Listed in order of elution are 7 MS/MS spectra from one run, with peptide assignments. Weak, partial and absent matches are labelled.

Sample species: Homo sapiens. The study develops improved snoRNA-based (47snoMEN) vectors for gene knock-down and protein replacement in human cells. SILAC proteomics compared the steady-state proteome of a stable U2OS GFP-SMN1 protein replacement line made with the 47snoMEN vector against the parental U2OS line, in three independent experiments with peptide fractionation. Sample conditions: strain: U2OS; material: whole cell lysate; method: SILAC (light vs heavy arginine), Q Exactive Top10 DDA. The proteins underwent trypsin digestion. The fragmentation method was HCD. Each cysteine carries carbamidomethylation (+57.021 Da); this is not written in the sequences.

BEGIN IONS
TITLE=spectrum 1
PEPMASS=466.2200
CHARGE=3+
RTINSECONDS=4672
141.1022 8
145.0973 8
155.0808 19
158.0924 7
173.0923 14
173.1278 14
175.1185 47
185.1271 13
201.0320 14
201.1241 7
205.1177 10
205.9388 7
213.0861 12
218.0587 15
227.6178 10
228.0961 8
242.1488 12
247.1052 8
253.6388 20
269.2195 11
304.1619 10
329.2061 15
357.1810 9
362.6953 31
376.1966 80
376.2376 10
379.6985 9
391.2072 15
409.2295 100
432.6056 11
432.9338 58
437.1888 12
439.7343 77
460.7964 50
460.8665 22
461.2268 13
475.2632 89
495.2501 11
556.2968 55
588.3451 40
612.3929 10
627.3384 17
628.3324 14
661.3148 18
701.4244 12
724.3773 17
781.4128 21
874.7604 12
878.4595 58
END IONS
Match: GCTAQ[+0.9840]PGPAFPHR (0.95)
Fragment matches: y1 at 175.1185, y3 at 409.2295, y3^2+ at 205.1177, y4 at 556.2968, y5 at 627.3384, y6^2+ at 362.6953, y7 at 781.4128, y7^2+ at 391.2072, y8 at 878.4595, y8^2+ at 439.7343, b2 at 218.0587, y1-NH3 at 158.0924, TA-CO internal at 145.0973, PG internal at 155.0808, TA internal at 173.0923

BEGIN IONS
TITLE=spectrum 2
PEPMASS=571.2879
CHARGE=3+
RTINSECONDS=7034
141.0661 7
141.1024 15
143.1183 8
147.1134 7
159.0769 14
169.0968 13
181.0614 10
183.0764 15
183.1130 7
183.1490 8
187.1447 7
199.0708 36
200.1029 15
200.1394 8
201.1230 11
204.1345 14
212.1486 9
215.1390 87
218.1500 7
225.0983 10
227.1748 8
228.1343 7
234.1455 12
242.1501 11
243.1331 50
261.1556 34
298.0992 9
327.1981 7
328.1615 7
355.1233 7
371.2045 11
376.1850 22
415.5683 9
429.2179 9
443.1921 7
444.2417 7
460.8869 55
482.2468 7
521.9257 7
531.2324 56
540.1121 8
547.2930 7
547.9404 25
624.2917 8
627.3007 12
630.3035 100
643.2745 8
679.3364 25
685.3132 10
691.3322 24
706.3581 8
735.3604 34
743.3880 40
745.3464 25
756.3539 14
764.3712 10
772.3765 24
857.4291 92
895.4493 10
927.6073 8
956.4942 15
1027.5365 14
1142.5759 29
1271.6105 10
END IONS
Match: LQ[+0.9840]AQQDAVNIVCHSK (0.98)
Fragment matches: y1 at 147.1134, y2 at 234.1455, y3 at 371.2045, y4 at 531.2324, y5 at 630.3035, y6 at 743.3880, y7 at 857.4291, y7^2+ at 429.2179, y8 at 956.4942, y9 at 1027.5365, y10 at 1142.5759, y13^2+ at 735.3604, b2 at 243.1331, b6 at 685.3132, b7 at 756.3539, y11-NH3^2+ at 627.3007, y12-NH3^2+ at 691.3322, a2 at 215.1390, AQ internal at 200.1029, NI-CO internal at 200.1394, HS internal at 225.0983, NI internal at 228.1343, CH internal at 298.0992, AQQ internal at 328.1615, AQQD internal at 443.1921

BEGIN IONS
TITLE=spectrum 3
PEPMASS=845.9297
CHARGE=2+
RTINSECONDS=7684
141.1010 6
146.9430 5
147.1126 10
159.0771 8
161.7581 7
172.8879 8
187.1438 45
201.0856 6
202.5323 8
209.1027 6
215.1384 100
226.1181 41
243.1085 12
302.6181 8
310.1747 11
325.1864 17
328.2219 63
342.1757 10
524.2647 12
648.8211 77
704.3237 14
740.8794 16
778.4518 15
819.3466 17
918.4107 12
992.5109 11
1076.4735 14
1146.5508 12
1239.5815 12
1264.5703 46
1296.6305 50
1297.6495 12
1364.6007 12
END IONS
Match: TLLVSTSAVDNN[+0.9840]EAQK (0.40); or TLLVSTSAVDNNEAQ[+0.9840]K (0.30); or TLLVSTSAVDN[+0.9840]NEAQK (0.30)
The fragments leave the site open.
Fragment matches, assuming the first: y1 at 147.1126, y6 at 704.3237, y7 at 819.3466, y8 at 918.4107, y10 at 1076.4735, y12 at 1264.5703, b2 at 215.1384, b3 at 328.2219, a2 at 187.1438, SA internal at 159.0771, EA internal at 201.0856

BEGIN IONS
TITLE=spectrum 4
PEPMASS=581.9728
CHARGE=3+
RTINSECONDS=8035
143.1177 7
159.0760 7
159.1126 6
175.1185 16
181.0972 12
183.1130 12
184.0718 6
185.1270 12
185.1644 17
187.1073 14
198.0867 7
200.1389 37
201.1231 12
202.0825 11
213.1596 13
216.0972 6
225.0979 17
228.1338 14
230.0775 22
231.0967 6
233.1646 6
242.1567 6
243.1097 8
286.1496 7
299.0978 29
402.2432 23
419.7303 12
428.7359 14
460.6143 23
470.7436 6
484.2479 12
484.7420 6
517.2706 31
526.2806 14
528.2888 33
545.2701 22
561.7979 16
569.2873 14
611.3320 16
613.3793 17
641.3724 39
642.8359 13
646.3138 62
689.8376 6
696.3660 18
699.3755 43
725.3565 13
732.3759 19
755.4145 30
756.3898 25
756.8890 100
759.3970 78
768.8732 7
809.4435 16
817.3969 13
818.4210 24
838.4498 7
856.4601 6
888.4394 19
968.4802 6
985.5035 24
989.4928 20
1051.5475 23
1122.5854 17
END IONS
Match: RNLGSINTELQ[+0.9840]DVQR (0.99)
Fragment matches: y1 at 175.1185, y3 at 402.2432, y4 at 517.2706, y5 at 646.3138, y6 at 759.3970, y7 at 888.4394, y8 at 989.4928, b5 at 528.2888, b6 at 641.3724, b7 at 755.4145, b8 at 856.4601, b8^2+ at 428.7359, b9 at 985.5035, y2-NH3 at 286.1496, b8-H2O at 838.4498, b8-H2O^2+ at 419.7303, b9-NH3 at 968.4802, b9-H2O^2+ at 484.2479, b9-NH3^2+ at 484.7420, a6 at 613.3793

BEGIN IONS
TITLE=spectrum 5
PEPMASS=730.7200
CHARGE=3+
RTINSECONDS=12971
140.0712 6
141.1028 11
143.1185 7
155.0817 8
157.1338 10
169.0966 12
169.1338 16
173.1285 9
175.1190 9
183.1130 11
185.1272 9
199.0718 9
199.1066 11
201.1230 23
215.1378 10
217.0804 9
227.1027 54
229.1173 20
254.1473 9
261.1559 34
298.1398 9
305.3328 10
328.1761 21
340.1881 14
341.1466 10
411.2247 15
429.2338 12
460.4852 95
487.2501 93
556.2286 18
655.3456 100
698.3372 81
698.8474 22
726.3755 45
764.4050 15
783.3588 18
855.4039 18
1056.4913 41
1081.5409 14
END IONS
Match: LDVTLGPVPEIGGSEAPAPQ[+0.9840]NK (0.80); or LDVTLGPVPEIGGSEAPAPQN[+0.9840]K (0.10)
The fragments leave the site open.
Fragment matches, assuming the first: y2 at 261.1559, y4 at 487.2501, y6 at 655.3456, y6^2+ at 328.1761, y7 at 726.3755, y11 at 1056.4913, y14^2+ at 698.3372, b2 at 229.1173, b4 at 429.2338, b4-H2O at 411.2247, a2 at 201.1230, AP-CO internal at 141.1028, GP internal at 155.0817, AP internal at 169.0966, SE-H2O internal at 199.0718, PE-CO internal at 199.1066, TL internal at 215.1378, SE internal at 217.0804, PE internal at 227.1027, GPV internal at 254.1473, EAP internal at 298.1398, PEI internal at 340.1881, PQ[+0.9840]N internal at 341.1466

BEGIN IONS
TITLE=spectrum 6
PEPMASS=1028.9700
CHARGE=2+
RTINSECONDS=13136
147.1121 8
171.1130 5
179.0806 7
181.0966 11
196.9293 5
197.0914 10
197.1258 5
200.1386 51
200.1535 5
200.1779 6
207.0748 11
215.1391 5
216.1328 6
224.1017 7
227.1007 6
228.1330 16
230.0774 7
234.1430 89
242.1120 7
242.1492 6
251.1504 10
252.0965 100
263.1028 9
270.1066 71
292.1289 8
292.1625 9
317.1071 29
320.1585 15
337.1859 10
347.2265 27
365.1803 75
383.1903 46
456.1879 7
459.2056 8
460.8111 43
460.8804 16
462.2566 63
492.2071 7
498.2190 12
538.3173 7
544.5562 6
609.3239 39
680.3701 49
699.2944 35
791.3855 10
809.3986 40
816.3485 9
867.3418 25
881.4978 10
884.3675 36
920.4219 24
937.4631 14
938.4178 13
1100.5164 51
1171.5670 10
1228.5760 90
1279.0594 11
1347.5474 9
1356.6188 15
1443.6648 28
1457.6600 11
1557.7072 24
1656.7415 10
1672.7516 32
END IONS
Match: [+42.0106]-QTIDNSQGAYQEAFDISK (0.90)
Fragment matches: y1 at 147.1121, y2 at 234.1430, y3 at 347.2265, y4 at 462.2566, y5 at 609.3239, y7 at 809.3986, y8 at 937.4631, y9 at 1100.5164, y10 at 1171.5670, y11 at 1228.5760, y12 at 1356.6188, y13 at 1443.6648, y14 at 1557.7072, y15 at 1672.7516, y2-H2O at 216.1328, y7-H2O at 791.3855, y8-NH3 at 920.4219, TI-H2O internal at 197.1258, TI internal at 215.1391, DN internal at 230.0774, FD internal at 263.1028, YQ internal at 292.1289, DNS internal at 317.1071, AYQE internal at 492.2071

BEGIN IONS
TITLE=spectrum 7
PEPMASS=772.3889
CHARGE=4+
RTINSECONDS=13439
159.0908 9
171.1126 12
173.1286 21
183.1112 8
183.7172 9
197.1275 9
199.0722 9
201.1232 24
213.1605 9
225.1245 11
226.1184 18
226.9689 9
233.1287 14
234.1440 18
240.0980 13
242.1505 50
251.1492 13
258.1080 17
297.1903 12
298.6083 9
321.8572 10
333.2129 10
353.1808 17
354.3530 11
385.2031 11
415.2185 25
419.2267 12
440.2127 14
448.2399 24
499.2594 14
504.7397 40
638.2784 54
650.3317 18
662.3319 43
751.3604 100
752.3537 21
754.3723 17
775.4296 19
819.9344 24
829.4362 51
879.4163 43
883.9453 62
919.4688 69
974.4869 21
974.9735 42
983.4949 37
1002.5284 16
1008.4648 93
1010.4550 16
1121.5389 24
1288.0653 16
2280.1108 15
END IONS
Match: LHEEEIQELQAQ[+0.9840]IQEQHVQIDVDVSK (0.40); or LHEEEIQELQAQIQ[+0.9840]EQHVQIDVDVSK (0.30); or LHEEEIQELQAQIQEQ[+0.9840]HVQIDVDVSK (0.30)
The fragments leave the site open.
Fragment matches, assuming the first: y2 at 234.1440, y3 at 333.2129, y4 at 448.2399, y6 at 662.3319, y7 at 775.4296, y9 at 1002.5284, y15^2+ at 883.9453, y16^2+ at 919.4688, y17^2+ at 983.4949, b2 at 251.1492, b5 at 638.2784, b6 at 751.3604, b7 at 879.4163, b7^2+ at 440.2127, b8 at 1008.4648, b8^2+ at 504.7397, b9 at 1121.5389, y13-NH3^2+ at 754.3723, y17-NH3^2+ at 974.9735, QE-H2O internal at 240.0980, IQ internal at 242.1505, QE internal at 258.1080